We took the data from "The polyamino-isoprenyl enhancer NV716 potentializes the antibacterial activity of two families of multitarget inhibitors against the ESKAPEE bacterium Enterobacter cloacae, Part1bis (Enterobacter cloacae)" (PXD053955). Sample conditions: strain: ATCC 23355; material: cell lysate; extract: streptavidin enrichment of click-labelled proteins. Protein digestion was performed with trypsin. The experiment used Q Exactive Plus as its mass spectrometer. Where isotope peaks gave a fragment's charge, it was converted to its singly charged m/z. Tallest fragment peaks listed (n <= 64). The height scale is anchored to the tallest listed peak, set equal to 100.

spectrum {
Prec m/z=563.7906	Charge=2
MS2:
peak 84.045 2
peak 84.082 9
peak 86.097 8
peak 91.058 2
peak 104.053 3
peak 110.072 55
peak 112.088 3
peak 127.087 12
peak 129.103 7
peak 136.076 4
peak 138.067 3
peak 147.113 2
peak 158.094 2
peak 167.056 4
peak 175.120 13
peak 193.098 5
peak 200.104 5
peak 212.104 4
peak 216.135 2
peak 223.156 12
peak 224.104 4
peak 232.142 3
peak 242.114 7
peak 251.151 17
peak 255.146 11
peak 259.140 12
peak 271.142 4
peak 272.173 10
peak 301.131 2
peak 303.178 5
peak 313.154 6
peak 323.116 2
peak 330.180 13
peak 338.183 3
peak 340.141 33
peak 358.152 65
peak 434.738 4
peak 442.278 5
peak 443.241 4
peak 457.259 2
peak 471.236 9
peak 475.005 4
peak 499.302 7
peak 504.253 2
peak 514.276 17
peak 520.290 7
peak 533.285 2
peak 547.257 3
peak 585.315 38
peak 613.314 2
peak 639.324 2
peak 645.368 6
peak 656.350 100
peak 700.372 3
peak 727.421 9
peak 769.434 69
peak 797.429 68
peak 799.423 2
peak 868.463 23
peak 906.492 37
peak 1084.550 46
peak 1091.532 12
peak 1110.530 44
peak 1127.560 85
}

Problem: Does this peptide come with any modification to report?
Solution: Modifications to report: none.

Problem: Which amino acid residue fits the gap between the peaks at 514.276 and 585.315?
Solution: The gap amounts to 71.039; the matching residue is alanine (A) at residue mass 71.037.

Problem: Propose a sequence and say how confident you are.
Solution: GYHLAAGNAPR, probability 99%

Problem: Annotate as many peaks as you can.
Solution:
- imm(L/I), 86.097
- imm(H), 110.072
- imm(R-NH3), 112.088
- imm(Y), 136.076
- y1-NH3, 158.094
- y1, 175.120
- a2, 193.098
- AAG internal, 200.104
- HL-CO internal, 223.156
- HL internal, 251.151
- y2-NH3, 255.146
- y2, 272.173
- YH internal, 301.131
- b3-H2O, 340.141
- b3, 358.152
- a4, 443.241
- b4, 471.236
- y5, 514.276
- y6, 585.315
- b6, 613.314
- y7-NH3, 639.324
- y7, 656.350
- y8, 769.434
- y9, 906.492

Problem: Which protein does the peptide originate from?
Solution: Inorganic triphosphatase (N7383_13020, A0AAW6S7X1), residues 195 to 205; it is shared, with other genes numbering 10.

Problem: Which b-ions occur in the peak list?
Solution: b3, b4 and b6.

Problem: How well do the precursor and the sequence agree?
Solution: Theoretical m/z = 563.7912, thus error = -1.1 ppm.